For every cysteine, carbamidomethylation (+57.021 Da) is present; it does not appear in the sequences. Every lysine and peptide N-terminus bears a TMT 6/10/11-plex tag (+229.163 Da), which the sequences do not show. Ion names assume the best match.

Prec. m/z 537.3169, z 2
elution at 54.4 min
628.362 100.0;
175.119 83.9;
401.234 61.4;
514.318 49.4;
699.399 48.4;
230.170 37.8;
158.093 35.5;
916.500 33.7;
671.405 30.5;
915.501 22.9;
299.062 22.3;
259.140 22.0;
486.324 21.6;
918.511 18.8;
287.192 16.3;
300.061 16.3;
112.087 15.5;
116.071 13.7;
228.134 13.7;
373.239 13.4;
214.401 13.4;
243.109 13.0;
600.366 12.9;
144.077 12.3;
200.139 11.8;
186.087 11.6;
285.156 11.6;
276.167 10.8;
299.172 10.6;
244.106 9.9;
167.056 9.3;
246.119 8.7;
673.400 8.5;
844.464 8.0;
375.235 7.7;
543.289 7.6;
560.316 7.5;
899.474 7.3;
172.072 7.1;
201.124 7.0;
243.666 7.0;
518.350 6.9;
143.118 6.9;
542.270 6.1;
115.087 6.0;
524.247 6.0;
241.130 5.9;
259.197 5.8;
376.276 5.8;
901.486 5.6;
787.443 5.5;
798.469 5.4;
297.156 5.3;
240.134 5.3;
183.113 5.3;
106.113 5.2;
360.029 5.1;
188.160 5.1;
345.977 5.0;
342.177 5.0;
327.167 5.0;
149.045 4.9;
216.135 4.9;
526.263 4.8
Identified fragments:
175.119	y1
276.167	y2
375.235	y3
560.316	y5
673.400	y6
787.443	y7
287.192	b1
401.234	b2
514.318	b3
628.362	b4
699.399	b5
798.469	b6
158.093	y1-NH3
259.140	y2-NH3
543.289	y5-NH3
259.197	a1
373.239	a2
486.324	a3
600.366	a4
671.405	a5
183.113	int(VT-H2O)
186.087	int(NA)
200.139	int(NI-CO)
201.124	int(VT)
228.134	int(NI)
285.156	int(NAV)
299.172	int(INA)
342.177	int(NIN)
112.087	R-NH3 immonium
230.170	tag ion
Possible peptides: {"GNINAVTR": "99%"}
Modified residues: only the fixed ones
Formula: C42[13C]4H81N14[15N]O14
Theoretical neutral mass: 1072.6192 Da
Intensity explained: 68%
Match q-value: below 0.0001
Order taken from the database: none

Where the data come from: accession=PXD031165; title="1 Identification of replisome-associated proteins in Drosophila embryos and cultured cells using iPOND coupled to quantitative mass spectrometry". Sample from Drosophila melanogaster. The sample: material: whole embryos; time: 3-5 h after egg laying (post-MZT); extract: iPOND streptavidin pull-down of EdU-labelled nascent chromatin; multiplexed conditions: EdU pulse and thymidine chase replicates. Digest: trypsin. For these spectra the fragmentation method was HCD.